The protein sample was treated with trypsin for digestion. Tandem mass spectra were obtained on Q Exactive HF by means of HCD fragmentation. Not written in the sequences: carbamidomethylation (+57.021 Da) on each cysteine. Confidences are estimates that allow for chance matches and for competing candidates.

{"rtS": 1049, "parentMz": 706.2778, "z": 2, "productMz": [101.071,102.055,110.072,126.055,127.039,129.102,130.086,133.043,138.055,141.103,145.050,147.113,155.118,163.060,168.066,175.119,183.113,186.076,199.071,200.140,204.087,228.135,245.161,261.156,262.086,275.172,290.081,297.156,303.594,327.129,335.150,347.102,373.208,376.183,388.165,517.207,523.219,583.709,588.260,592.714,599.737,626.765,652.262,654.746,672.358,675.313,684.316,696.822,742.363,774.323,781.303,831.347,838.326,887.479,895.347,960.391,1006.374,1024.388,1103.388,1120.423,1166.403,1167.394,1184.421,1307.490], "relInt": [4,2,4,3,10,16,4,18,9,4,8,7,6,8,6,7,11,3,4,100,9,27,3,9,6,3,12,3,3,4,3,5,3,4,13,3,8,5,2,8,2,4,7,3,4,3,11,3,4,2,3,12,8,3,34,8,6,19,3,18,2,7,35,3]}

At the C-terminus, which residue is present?
K = lysine.

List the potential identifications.
NICEGGEEM(+15.99)DNK, probability 99%

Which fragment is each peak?
102.055 (imm E) | 129.102 (y1-18) | 130.086 (y1-17) | 133.043 (imm C(cam)) | 147.113 (y1) | 200.140 (a2) | 228.135 (b2) | 261.156 (y2) | 262.086 (internal CE-28) | 290.081 (internal CE) | 347.102 (internal CEG) | 376.183 (y3) | 388.165 (b3) | 517.207 (b4) | 523.219 (y4) | 583.709 (y10-18(2+)) | 588.260 (y5-64) | 592.714 (y10(2+)) | 652.262 (y5) | 774.323 (y7-64) | 781.303 (y6) | 831.347 (y8-64) | 838.326 (y7) | 895.347 (y8) | 960.391 (y9-64) | 1006.374 (y9-18) | 1024.388 (y9) | 1120.423 (y10-64) | 1166.403 (y10-18) | 1167.394 (y10-17) | 1184.421 (y10)

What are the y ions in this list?
y1, y2, y3, y4, y5, y6, y7, y8, y9 and y10.

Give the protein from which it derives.
DNA-directed RNA polymerase II subunit RPB1 (Polr2a, P08775), residues 152 to 163.

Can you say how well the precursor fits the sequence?
The calculated m/z is 706.2768, so the error is +1.3 ppm.

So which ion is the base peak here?
m/z 200.140: a2, the first 2 residues (NI), charge 1+, minus CO.